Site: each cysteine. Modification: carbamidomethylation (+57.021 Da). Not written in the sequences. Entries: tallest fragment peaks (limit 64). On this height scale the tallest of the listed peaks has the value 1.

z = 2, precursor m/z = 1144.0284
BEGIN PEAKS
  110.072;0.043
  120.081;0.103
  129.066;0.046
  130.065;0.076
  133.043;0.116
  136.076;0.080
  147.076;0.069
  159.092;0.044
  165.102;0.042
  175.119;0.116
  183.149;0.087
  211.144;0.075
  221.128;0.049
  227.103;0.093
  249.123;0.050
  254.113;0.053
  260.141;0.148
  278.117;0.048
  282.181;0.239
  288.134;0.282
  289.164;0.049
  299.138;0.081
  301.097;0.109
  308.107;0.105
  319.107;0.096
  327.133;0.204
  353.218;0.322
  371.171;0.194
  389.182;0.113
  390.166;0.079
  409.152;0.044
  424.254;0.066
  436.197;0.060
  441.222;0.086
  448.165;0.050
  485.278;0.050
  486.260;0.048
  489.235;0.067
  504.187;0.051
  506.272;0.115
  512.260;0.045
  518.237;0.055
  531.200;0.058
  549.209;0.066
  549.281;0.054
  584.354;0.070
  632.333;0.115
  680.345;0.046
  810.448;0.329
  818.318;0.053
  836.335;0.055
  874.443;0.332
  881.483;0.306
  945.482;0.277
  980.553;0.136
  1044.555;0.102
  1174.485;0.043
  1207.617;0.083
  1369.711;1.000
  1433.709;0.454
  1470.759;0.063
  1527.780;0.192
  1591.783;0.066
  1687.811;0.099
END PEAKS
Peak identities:
- 175.119: y1 +R
- 289.164: y2 +N
- 436.197: y3 +M(+15.99)
- 549.281: y4 +I
- 874.443: y7 +PEV
- 945.482: y8 +A
- 1044.555: y9 +V
- 1207.617: y10 +Y
- 1433.709: y12 +PE
- 1591.783: y14 +GT
- 288.134: b2 +TW
- 389.182: b3 +T
- 584.354: y5-CH4SO
- 810.448: y7-CH4SO
- 881.483: y8-CH4SO
- 980.553: y9-CH4SO
- 1369.711: y12-CH4SO
- 1470.759: y13-CH4SO
- 1527.780: y14-CH4SO
- 1687.811: y15-CH4SO
- 371.171: b3-H2O
- 518.237: b4-H2O
- 836.335: b7-H2O
- 260.141: a2
- 301.097: int CGT-H2O
- 319.107: int CGT
- 390.166: int PEY
- 409.152: int TFC
- 489.235: int PEYV
- 120.081: imm F
- 133.043: imm C(cam)
- 136.076: imm Y
- 159.092: imm W
Peptide call: TWTFCGTPEYVAPEVIM(+15.99)NR
Certainty: confident, 99%
Chemical formula: C102H151N25O31S2
Error: -1.2 ppm
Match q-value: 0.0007
Stretches of unproven order: T1-W2, F4-C5, G6-T7, P8-E9, P13-V15

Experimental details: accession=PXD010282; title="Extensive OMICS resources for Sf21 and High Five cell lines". Species in the dataset: Spodoptera frugiperda and Trichoplusia ni. Sample details: strain: Sf21; material: cells; extract: tryptic peptides, high pH reversed-phase prefractionated; method: MaxQuant Andromeda peak list, HCD FTMS. Proteolysis was carried out with trypsin. These are deconvoluted peaks, so an ion of higher charge, the precursor included, can appear at its 1+ m/z.